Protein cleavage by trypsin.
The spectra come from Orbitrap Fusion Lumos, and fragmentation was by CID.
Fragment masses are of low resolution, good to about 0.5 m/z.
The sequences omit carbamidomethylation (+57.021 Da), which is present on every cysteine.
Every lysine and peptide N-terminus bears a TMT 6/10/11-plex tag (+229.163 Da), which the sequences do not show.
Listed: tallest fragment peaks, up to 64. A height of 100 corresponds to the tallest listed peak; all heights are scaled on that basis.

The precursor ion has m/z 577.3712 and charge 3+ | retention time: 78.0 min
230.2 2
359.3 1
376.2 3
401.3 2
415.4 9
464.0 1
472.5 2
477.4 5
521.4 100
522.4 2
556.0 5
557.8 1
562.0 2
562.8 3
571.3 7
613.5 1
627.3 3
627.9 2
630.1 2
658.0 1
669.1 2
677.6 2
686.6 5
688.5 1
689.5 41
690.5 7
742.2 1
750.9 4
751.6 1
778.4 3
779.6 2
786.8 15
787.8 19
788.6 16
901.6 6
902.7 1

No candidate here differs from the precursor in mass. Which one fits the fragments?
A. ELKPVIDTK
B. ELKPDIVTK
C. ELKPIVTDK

B: ELKPDIVTK.

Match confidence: 99%
Peak annotations: {"y1 +K": 376.2, "y2 +T": 477.4, "y4 +IV": 689.5, "y6 +PD": 901.6, "y7^2 +K": 630.1, "y8^2 +L": 686.6, "b3^2 +ELK": 415.4, "b5^2 +PD": 521.4, "b7^2 +IV": 627.3, "y4+i": 690.5, "y6+i": 902.7}